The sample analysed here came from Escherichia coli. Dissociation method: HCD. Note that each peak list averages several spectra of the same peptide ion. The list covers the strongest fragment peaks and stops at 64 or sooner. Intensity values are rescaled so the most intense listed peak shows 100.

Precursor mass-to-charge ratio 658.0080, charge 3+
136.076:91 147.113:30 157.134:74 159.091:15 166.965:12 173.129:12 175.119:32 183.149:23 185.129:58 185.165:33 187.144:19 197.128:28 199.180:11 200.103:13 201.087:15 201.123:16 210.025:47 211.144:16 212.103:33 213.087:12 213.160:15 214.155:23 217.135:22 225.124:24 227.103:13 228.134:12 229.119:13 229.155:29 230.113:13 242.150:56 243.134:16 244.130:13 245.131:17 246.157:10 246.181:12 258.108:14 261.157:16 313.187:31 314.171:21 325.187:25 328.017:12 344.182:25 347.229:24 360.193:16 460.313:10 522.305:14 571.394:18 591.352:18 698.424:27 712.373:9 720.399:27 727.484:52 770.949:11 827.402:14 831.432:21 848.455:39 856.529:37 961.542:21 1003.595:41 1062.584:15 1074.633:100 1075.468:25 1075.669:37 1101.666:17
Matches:
1. ALEAYGAAYTLQEMLTVK (99%)
PTMs: none; Theoretical neutral mass: 1971.0023 Da; Share of listed intensity explained: 31%; Cleavages seen: 11 of 17; Source protein: DNA-directed RNA polymerase subunit beta (rpoB, P0A8V2); Protein positions: 1277-1294; Organism: Escherichia coli
What each peak is: imm Y = 136.076 | y1+ = 147.113 | a2+ = 157.134 | b2+ = 185.129 | internal GAA = 200.103 | y2-NH3+ = 229.155 | y2+ = 246.181 | b3+ = 314.171 | y3+ = 347.229 | y4+ = 460.313 | y5+ = 591.352 | y6+ = 720.399 | y7-NH3+ = 831.432 | y7+ = 848.455 | y8+ = 961.542 | y9+ = 1062.584